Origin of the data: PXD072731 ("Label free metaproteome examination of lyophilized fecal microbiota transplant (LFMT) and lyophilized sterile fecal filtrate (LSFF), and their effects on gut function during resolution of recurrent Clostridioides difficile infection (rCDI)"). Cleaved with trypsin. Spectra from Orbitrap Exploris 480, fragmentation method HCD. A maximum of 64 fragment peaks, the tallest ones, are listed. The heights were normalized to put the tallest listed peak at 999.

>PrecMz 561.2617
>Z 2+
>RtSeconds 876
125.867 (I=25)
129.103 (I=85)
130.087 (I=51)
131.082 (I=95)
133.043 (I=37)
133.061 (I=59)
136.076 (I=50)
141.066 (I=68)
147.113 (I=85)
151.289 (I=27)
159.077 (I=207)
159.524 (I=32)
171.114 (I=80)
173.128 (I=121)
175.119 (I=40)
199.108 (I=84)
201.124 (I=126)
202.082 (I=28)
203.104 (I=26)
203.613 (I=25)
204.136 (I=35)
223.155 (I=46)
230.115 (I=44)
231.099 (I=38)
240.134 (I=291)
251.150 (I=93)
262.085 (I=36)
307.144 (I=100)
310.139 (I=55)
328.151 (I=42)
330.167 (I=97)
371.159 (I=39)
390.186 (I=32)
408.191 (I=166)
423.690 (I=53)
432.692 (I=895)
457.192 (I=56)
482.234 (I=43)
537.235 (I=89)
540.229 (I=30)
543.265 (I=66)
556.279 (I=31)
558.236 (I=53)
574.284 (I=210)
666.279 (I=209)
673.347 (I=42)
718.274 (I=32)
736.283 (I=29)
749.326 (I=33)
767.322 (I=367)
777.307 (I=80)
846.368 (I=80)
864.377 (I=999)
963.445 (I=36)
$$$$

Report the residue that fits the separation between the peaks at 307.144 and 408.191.
A gap of 101.047 fits threonine (T), residue mass 101.048.

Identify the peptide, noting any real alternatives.
1. ASVPTEETC(cam)K, 99%

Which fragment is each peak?
129.103 y1-H2O+ | 130.087 y1-NH3+ | 131.082 a2+ | 133.043 Imm-C(cam) | 141.066 b2-H2O+ | 147.113 y1+ | 159.077 b2+ | 171.114 internal PT-CO | 199.108 internal PT | 203.104 internal TE-CO | 231.099 internal TE | 240.134 b3-H2O+ | 262.085 internal TC(cam) | 307.144 y2+ | 310.139 internal PTE-H2O | 328.151 internal PTE | 390.186 y3-H2O+ | 408.191 y3+ | 423.690 y7-H2O++ | 432.692 y7++ | 457.192 internal PTEE | 537.235 y4+ | 666.279 y5+ | 718.274 internal PTEETC(cam) | 767.322 y6+ | 846.368 y7-H2O+ | 864.377 y7+ | 963.445 y8+

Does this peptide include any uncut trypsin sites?
No missed cleavages.

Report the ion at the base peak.
m/z 864.377, ion y7+, the last 7 residues (PTEETCK), charge 1+.

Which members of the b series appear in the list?
b2.

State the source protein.
Mucin-2 (MUC2, Q02817), residues 1200 to 1209.